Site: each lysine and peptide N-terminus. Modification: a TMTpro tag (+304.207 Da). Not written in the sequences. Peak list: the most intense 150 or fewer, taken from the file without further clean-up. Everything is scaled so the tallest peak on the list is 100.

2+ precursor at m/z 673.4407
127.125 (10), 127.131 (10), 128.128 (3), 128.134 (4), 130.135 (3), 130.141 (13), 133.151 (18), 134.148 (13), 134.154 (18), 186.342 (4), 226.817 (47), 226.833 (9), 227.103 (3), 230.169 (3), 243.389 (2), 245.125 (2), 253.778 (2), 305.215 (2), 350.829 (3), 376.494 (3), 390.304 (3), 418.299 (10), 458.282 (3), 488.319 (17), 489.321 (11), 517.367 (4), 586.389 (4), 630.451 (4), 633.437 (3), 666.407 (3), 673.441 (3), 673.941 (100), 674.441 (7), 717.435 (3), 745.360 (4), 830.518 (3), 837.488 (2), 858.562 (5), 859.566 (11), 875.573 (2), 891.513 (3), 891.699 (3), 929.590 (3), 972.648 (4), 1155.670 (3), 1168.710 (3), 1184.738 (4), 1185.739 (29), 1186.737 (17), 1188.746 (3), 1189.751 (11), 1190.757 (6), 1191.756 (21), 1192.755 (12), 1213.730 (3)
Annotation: {"488.319": "y4", "418.299": "b1", "517.367": "b2", "630.451": "b3", "858.562": "b5", "245.125": "y2-NH3", "390.304": "a1", "673.441": "parent 2+", "305.215": "intact tag", "127.125": "reporter", "127.131": "reporter", "128.128": "reporter", "128.134": "reporter", "130.135": "reporter", "130.141": "reporter", "133.151": "reporter", "134.148": "reporter", "134.154": "reporter", "489.321": "y4 isotope"}
Call: LVILDILSR
Estimated probability: 0.95
Modifications: only the fixed ones | Chemical formula: C56[13C]7H113N13[15N]2O16 | Error: +0.2 ppm | Share of listed intensity explained: 31% | Backbone bonds with an ion: 4 of 8 | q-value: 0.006 | Measured neutral mass: 1344.867 Da

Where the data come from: Protease: trypsin. Note that the instrument was Orbitrap Fusion Lumos.